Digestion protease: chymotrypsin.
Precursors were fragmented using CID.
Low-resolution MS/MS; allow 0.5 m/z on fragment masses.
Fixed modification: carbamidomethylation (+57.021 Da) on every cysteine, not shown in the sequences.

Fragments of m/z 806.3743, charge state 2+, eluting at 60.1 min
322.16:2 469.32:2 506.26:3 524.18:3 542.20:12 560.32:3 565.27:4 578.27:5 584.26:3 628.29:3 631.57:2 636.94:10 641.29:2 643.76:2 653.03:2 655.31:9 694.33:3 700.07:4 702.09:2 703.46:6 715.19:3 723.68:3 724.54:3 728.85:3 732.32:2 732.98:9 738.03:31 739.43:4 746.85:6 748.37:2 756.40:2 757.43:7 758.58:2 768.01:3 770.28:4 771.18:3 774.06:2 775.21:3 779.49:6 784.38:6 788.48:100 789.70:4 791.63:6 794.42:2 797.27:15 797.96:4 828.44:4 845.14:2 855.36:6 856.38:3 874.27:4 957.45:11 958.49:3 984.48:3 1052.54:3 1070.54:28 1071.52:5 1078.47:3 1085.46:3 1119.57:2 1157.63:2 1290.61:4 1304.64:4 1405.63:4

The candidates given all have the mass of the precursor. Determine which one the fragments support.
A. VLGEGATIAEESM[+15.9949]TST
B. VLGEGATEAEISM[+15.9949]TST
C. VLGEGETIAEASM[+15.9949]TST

B, VLGEGATEAEISM[+15.9949]TST. b and y ions matched to peaks: 8 for A, 14 for B and 5 for C.

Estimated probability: 99%
Ions assigned: y5-H2O = 524.18, y5 = 542.20, b7 = 628.29, y6 = 655.31, b8-H2O = 739.43, b8 = 757.43, b8 M+1 = 758.58, y7 = 784.38, precursor-H2O++ = 797.27, b9 = 828.44, y8 = 855.36, y8 M+1 = 856.38, b10 = 957.45, b10 M+1 = 958.49, y9 = 984.48, b11-H2O = 1052.54, b11 = 1070.54, b11 M+1 = 1071.52, y10 = 1085.46, b12 = 1157.63, b13 = 1304.64, b14 = 1405.63